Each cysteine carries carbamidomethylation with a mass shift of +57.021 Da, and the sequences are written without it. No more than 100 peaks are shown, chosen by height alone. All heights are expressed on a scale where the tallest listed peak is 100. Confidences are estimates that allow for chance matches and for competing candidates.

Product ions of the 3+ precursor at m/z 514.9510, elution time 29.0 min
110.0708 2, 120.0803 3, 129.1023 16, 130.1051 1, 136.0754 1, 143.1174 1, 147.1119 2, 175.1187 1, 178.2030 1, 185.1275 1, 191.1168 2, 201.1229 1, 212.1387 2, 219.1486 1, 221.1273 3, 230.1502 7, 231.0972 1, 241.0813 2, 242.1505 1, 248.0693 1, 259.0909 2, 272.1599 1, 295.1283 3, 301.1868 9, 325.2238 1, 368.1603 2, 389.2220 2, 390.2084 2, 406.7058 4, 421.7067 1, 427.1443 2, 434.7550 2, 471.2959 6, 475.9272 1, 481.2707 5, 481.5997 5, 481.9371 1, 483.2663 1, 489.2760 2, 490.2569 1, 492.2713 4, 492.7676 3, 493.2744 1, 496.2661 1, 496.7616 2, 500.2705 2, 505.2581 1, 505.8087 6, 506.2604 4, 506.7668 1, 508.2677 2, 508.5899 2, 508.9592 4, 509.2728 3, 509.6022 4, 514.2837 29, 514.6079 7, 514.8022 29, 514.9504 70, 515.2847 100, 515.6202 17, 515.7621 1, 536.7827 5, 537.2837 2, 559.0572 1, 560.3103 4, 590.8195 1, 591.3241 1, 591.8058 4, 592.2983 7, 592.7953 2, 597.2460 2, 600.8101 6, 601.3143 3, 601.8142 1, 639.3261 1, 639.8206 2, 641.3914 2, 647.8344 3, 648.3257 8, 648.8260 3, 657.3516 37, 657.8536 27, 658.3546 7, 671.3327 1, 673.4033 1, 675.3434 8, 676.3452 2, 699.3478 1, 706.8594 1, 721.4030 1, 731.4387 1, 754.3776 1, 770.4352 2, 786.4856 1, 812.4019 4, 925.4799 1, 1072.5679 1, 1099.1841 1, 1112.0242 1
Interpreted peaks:
ion	m/z
y1	175.12
y3	390.21
y4	489.28
y5	560.31
y6	675.34
y7	812.40
y7²⁺	406.71
y8	925.48
y9	1072.57
y9²⁺	536.78
y10²⁺	600.81
y11²⁺	657.35
y12²⁺	721.40
y12³⁺	481.27
b2	230.15
b4	471.30
b6	731.44
b7²⁺	434.76
b8²⁺	492.27
y10-H2O²⁺	591.81
y10-NH3²⁺	592.30
b2-H2O	212.14
b3-H2O	325.22
b8-H2O²⁺	483.27
precursor-NH3³⁺	509.27
precursor³⁺	514.95
int LQ	242.15
int LQF	389.22
imm H	110.07
imm F	120.08
precursor-NH3³⁺+i	509.60
precursor³⁺+i	515.28
precursor³⁺+2i	515.62
y9²⁺+i	537.28
y10-NH3²⁺+i	592.80
y10²⁺+i	601.31
y10²⁺+2i	601.81
y11²⁺+i	657.85
y11²⁺+2i	658.35
y6+i	676.35
Interpretation: TKLQFLHDAVQSR
Est. probability: 99%
Modified residues: none; Formula: C68H111N21O20; Precursor mass error: -0.2 ppm; Explained intensity: 65%

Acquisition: Recorded for this sample: run type: standard. Fragmentation: HCD. Sample: chemically synthesised peptides.